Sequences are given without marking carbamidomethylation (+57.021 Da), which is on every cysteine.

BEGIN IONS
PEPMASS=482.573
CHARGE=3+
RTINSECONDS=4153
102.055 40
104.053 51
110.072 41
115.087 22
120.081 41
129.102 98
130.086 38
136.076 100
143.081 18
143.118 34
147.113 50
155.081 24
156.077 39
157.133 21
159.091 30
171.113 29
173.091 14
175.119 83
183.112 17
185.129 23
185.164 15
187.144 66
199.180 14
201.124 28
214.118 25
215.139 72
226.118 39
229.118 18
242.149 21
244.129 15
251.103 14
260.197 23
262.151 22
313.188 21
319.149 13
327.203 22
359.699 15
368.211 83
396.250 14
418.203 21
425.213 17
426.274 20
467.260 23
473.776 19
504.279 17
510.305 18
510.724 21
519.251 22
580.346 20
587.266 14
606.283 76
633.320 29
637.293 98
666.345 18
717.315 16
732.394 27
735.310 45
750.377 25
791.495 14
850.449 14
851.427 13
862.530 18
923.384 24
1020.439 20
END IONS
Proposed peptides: {"VAAALPGMESTQDR": "99%"}
Modified residues: none | Matched intensity: 28% | Bond coverage: 10 of 13 | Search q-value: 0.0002
Peaks accounted for:
175.119,y1
606.283,y5
104.053,M immonium
102.055,E immonium
143.118,a2
171.113,b2
214.118,internal AAA
923.384,y8
519.251,y4
327.203,internal AAAL
418.203,y3
242.149,b3
510.724,y9^2
313.188,b4
426.274,b5
1020.439,y9
580.346,b7
717.315,y6-H2O

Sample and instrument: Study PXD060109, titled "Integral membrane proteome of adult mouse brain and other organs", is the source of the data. Sampled organism(s): Mus musculus. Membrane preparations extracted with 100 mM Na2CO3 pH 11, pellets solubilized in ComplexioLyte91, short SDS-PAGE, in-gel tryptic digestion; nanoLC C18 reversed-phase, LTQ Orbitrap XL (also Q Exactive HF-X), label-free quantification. Experimental condition: genotype: wild type; material: intestine; extract: integral membrane fraction (carbonate-extracted); time: adult. Digested with trypsin.